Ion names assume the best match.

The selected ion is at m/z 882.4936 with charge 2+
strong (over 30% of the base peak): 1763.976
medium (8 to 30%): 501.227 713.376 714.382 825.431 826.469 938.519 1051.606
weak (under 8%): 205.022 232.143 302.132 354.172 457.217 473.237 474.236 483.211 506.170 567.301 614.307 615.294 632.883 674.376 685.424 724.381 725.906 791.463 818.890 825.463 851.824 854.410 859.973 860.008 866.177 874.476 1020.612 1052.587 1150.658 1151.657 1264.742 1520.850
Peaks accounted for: y2 at 232.143, y8 at 724.381, y9 at 825.431, y10 at 938.519, y11 at 1051.606, y12 at 1150.658, y16 at 1520.850, b5 at 501.227, b6 at 614.307, b7 at 713.376, b8 at 826.469, b4-18 at 354.172, b5-18 at 483.211, a5 at 473.237, precursor at 1763.976
Ranked matches:
  [+57.0215]-SVAGEIVLITGAGHGIGR (uncertain)

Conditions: Sampled organism(s): Mus musculus. Experimental condition: material: sperm; genotype: wild type; extract: urea lysate, trypsin digest. Proteins were proteolysed with trypsin. Source instrument: timsTOF Pro.